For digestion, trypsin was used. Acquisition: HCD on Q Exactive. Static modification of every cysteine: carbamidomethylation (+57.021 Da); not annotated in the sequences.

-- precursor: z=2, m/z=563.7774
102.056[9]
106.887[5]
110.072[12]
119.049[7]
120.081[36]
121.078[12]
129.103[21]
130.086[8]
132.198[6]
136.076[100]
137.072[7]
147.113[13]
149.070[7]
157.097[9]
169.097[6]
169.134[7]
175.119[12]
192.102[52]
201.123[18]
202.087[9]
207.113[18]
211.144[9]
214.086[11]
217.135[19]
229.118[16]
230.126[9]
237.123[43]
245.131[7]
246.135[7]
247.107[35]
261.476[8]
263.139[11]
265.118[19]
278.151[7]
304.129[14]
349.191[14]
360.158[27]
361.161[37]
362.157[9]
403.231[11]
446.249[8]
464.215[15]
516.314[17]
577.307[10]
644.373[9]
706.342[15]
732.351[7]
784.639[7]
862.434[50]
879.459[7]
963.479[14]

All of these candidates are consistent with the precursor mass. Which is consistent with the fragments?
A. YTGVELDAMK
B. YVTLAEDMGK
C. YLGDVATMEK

Selected: A, YTGVELDAMK. Matched fragment ions of the b and y series: 9 for A, 3 for B and 2 for C.

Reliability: 0.99
Peak annotations:
E immonium	102.056
y(1)-H2O	129.103
y(1)-NH3	130.086
Y immonium	136.076
y(1)	147.113
internal GV	157.097
internal VE-CO	201.123
internal VE	229.118
a(2)	237.123
b(2)-H2O	247.107
b(2)	265.118
y(2)	278.151
b(3)-H2O	304.129
y(3)	349.191
y(4)	464.215
y(5)	577.307
y(6)	706.342
y(8)	862.434
y(9)	963.479